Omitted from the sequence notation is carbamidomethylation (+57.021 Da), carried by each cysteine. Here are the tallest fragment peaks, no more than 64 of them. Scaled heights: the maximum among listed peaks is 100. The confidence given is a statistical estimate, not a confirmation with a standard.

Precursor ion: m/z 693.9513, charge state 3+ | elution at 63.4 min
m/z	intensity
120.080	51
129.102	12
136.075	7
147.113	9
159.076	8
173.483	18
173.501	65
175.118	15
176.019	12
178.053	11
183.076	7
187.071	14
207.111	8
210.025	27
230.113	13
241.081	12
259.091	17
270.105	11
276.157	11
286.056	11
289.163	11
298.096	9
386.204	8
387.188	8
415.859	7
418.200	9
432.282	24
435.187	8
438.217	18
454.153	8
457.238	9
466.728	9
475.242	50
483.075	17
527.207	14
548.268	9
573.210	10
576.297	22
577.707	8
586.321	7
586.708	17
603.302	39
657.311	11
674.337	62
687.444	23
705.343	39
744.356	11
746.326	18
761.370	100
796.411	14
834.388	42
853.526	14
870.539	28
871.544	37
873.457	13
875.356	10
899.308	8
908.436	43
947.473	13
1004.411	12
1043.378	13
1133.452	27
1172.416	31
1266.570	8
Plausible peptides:
1) TQCHPCDSGEFSAQWNR (prob. 0.99)
Chemical formula: C85H122N28O30S2; Calculated mass: 2078.8323 Da; Intensity explained: 43%; Bonds covered: 11 of 16; Species: Mus musculus; Order not shown by the fragments: T1-Q2, C3-H4, P5-D7, S8-G9
Labelled peaks: 120.080 = immonium F, 159.076 = int. SA, 175.118 = y1, 187.071 = int. GE, 230.113 = b2, 270.105 = int. CH-CO, 289.163 = y2, 298.096 = int. CH, 435.187 = int. EFSA, 475.242 = y3, 527.207 = b4, 577.707 = b10-H2O²⁺, 586.708 = b10²⁺, 603.302 = y4, 657.311 = y5-NH3, 674.337 = y5, 761.370 = y6, 899.308 = b7, 908.436 = y7, 1043.378 = b9, 1172.416 = b10

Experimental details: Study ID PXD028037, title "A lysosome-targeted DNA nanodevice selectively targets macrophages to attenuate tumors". Derived from Mus musculus. Proteins were digested with trypsin. Instrument: Orbitrap Fusion Lumos (fragmentation by HCD).